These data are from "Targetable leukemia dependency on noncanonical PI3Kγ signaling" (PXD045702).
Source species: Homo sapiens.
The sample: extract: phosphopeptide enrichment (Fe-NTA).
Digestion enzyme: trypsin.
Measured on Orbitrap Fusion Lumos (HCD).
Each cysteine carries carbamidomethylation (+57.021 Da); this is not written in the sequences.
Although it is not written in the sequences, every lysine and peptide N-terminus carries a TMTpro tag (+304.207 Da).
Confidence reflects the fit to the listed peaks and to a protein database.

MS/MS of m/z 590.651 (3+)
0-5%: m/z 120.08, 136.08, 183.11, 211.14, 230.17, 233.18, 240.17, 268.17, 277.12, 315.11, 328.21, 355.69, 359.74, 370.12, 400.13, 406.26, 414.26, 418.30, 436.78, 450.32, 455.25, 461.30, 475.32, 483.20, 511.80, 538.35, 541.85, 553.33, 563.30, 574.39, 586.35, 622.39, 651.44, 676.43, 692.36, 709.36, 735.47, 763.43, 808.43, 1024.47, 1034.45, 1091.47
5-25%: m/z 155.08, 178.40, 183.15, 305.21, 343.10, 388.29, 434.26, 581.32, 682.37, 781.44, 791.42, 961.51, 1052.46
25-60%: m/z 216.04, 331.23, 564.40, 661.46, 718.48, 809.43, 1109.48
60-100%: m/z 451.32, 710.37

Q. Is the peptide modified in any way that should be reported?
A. Yes. To report: phosphorylation on Y5.

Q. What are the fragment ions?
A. 451.32 -> y1, 564.40 -> y2, 661.46 -> y3, 331.23 -> y3++, 718.48 -> y4, 359.74 -> y4++, 961.51 -> y5, 434.26 -> b1, 581.32 -> b2, 710.37 -> b3, 809.43 -> b4, 1052.46 -> b5, 1109.48 -> b6, 692.36 -> b3-H2O, 791.42 -> b4-H2O, 1034.45 -> b5-H2O, 1091.47 -> b6-H2O, 406.26 -> a1, 553.33 -> a2, 682.37 -> a3, 781.44 -> a4, 1024.47 -> a5, 155.08 -> int. GP, 183.15 -> int. PI-CO, 211.14 -> int. PI, 268.17 -> int. GPI, 277.12 -> int. FE, 315.11 -> int. VY[Phospho]-CO, 343.10 -> int. VY[Phospho], 400.13 -> int. VY[Phospho]G, 120.08 -> imm F, 136.08 -> imm Y, 216.04 -> imm Y(ph), 305.21 -> tag ion

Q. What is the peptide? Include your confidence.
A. EFEVY[Phospho]GPIK [99%]

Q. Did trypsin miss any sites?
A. None.

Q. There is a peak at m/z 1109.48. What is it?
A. That's b6 at m/z 1109.48, in other words the first 6 residues (EFEVYG), charge 1+.

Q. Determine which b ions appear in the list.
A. b1, b2, b3, b4, b5 and b6.